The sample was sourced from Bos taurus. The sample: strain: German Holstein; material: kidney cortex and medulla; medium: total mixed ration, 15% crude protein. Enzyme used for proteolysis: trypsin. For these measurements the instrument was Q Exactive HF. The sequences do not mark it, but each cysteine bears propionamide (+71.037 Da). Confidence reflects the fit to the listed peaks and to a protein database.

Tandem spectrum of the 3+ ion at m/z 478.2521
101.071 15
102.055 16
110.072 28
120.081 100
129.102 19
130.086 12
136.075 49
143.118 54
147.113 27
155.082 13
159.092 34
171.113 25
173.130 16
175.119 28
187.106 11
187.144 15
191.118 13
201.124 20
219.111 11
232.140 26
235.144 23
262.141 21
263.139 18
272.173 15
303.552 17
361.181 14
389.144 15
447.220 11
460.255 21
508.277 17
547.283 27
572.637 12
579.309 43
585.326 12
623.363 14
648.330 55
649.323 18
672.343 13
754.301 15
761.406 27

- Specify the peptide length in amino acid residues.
  Its length is 13 residues.

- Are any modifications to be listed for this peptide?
  The answer is no.

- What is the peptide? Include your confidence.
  {"AVSDWLITSVEGR": "99%"}

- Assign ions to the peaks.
  y1 +R 175.119 | y2 +G 232.140 | y3 +E 361.181 | y4 +V 460.255 | y5 +S 547.283 | y6 +T 648.330 | y7 +I 761.406 | b2 +AV 171.113 | b6 672.343 | y10-H2O²⁺ 579.309 | a2 143.118 | int(SDW) 389.144 | imm(E) 102.055 | imm(W) 159.092

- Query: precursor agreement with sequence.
  The computed m/z is 478.2525; the error is therefore -0.9 ppm.

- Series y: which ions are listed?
  y1, y2, y3, y4, y5, y6 and y7.